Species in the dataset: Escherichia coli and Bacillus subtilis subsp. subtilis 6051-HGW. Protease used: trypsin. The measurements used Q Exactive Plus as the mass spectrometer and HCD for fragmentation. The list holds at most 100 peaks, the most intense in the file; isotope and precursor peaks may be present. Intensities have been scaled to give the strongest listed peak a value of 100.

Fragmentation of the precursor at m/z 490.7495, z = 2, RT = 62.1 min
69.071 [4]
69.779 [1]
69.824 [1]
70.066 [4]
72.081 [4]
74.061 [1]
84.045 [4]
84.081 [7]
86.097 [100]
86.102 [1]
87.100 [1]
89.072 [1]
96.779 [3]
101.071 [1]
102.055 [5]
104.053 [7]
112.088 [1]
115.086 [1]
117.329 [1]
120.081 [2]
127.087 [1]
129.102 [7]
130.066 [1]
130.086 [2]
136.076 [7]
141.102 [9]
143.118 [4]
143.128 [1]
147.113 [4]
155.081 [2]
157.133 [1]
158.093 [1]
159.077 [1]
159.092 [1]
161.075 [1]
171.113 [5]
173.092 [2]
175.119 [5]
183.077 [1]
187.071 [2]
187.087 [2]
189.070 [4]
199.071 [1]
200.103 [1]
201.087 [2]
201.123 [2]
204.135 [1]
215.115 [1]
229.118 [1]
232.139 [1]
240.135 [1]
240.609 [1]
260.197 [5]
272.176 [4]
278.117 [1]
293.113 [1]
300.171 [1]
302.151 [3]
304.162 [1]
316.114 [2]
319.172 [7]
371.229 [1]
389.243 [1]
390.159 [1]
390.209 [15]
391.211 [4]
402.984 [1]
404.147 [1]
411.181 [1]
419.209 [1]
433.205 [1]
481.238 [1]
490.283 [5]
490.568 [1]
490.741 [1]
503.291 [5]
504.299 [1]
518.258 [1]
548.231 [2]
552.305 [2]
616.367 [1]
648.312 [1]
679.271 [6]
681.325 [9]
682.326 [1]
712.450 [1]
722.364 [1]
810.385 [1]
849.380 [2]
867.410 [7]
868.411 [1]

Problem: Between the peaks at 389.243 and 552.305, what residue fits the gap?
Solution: The gap is 163.062, which matches tyrosine (Y), residue mass 163.063.

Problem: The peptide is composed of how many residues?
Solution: 8 residues.

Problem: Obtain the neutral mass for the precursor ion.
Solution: Multiplying (m/z − 1.00728) by 2 gives a neutral mass of 979.484 Da.

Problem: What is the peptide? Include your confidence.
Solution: IGEEYELK (99%)

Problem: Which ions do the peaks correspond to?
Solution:
  84.045 immonium E-H2O
  84.081 immonium K-NH3
  86.097 immonium L/I
  87.100 immonium L/I isotope
  102.055 immonium E
  129.102 y1-H2O
  130.086 y1-NH3
  136.076 immonium Y
  143.118 a2
  147.113 y1
  159.077 internal GE-CO
  171.113 b2
  187.071 internal GE
  260.197 y2
  293.113 internal EY
  316.114 internal GEE
  371.229 y3-H2O
  389.243 y3
  552.305 y4
  810.385 y6
  867.410 y7
  868.411 y7 isotope

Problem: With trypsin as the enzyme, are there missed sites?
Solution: None were missed.

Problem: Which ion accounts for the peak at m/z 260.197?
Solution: The peak at m/z 260.197 is assigned to y2, which represents the last 2 residues (LK), charge 1+.

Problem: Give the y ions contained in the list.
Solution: y1, y2, y3, y4, y6 and y7.

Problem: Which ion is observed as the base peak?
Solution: You are looking at immonium L/I at m/z 86.097, which corresponds to the immonium ion of leucine or isoleucine.